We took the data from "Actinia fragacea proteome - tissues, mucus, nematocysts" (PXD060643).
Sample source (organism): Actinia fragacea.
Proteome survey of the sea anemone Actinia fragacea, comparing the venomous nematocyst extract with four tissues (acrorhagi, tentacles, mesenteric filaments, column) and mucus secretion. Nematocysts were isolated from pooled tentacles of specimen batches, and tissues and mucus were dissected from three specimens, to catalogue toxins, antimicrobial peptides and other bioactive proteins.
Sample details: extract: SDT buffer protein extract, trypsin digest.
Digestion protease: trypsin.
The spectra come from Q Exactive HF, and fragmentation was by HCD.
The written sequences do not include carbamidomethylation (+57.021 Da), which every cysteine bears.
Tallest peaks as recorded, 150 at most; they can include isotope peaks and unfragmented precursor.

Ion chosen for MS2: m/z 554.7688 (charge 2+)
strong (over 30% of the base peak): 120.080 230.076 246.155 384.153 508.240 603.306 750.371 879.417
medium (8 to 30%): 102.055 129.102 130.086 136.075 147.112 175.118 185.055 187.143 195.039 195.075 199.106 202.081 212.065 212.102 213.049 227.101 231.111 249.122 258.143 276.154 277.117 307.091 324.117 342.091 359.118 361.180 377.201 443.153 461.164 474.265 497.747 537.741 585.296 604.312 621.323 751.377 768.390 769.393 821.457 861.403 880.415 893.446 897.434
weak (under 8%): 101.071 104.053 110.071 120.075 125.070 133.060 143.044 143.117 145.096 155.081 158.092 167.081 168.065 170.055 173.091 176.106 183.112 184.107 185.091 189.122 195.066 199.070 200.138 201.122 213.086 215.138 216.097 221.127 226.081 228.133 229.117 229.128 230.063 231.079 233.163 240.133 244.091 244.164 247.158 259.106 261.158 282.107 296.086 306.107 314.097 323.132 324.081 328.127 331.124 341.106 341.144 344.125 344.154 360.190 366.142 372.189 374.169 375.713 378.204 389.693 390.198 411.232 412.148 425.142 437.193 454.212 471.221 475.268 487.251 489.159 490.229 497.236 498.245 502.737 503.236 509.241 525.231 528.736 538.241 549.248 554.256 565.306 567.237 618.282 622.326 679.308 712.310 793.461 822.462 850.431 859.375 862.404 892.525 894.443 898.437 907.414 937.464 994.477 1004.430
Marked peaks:
147.112: y1
276.154: y2
377.201: y3
508.240: y4
621.323: y5
768.390: y6
897.434: y7
994.477: y8
497.747: y8++
212.102: b2
341.144: b3
129.102: y1-H2O
130.086: y1-NH3
258.143: y2-H2O
490.229: y4-H2O
879.417: y7-H2O
195.075: b2-NH3
323.132: b3-H2O
324.117: b3-NH3
184.107: a2
372.189: internal EFL-H2O
374.169: internal PEF
390.198: internal EFL
487.251: internal PEFL
102.055: imm E
104.053: imm M
120.080: imm F
378.204: y3 M+1
498.245: y8++ M+1
509.241: y4 M+1
622.326: y5 M+1
769.393: y6 M+1
880.415: y7-H2O M+1
898.437: y7 M+1
Top candidate: NPEFLMTEK - high, 99%
Modifications: none; Formula: C49H77N11O16S; Mass error: -3.6 ppm; Share of listed intensity explained: 31%; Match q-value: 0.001; Protein: Uncharacterized protein LOC116303290 (LOC116303290, A0A6P8IQW9); Position in protein: 125-133; Neutral mass: 1107.523 Da; Order not fixed by the main ion series: none